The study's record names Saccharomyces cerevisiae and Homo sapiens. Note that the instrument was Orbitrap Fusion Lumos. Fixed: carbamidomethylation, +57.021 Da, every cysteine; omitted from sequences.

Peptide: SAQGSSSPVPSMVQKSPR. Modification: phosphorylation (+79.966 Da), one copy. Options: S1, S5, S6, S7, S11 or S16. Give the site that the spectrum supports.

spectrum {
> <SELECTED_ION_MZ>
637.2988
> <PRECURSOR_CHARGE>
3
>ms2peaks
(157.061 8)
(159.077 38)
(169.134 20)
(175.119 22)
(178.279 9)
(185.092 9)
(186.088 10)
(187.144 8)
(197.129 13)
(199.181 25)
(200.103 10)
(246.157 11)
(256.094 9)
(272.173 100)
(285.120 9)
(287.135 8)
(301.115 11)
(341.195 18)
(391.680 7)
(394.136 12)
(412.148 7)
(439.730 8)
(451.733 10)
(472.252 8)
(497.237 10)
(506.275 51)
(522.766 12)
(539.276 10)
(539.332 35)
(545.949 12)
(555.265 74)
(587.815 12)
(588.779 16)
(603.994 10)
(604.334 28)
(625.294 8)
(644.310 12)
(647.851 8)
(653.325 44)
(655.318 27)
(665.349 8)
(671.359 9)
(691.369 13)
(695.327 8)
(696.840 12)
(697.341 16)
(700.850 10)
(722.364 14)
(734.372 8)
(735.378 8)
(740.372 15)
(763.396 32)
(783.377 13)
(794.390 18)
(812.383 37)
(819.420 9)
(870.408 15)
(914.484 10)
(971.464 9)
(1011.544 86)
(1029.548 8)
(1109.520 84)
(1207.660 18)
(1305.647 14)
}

It is S16, and not S11, that fits y5 at 695.327 and y6 at 794.390. The signal assigned to y9++ at 555.265, y11++ at 653.325 and y9 at 1109.520 is compatible with S16 and not with S7. Agreement with y9++ at 555.265, y11++ at 653.325 and y9 at 1109.520 is found for S16 but not for S6. The site turns out to be S16: SAQGSSSPVPSMVQKS[+79.9663]PR.

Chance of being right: 99%
Peak assignments: b2 = 159.077; int(PV-CO) = 169.134; y1 = 175.119; int(SP) = 185.092; int(QG) = 186.088; int(PV) = 197.129; int(AQ) = 200.103; y2 = 272.173; b3 = 287.135; y3-H3PO4 = 341.195; y9-H3PO4++ = 506.275; y9++ = 555.265; y11-H3PO4++ = 604.334; y12-H3PO4++ = 647.851; y11++ = 653.325; int(PSMVQK) = 671.359; y13-H3PO4++ = 691.369; y5 = 695.327; y12++ = 696.840; y12++ 13C = 697.341; y15-H3PO4++ = 763.396; y6 = 794.390; y15++ = 812.383; y8-H3PO4 = 914.484; y9-H3PO4 = 1011.544; y9 = 1109.520; y11-H3PO4 = 1207.660; y11 = 1305.647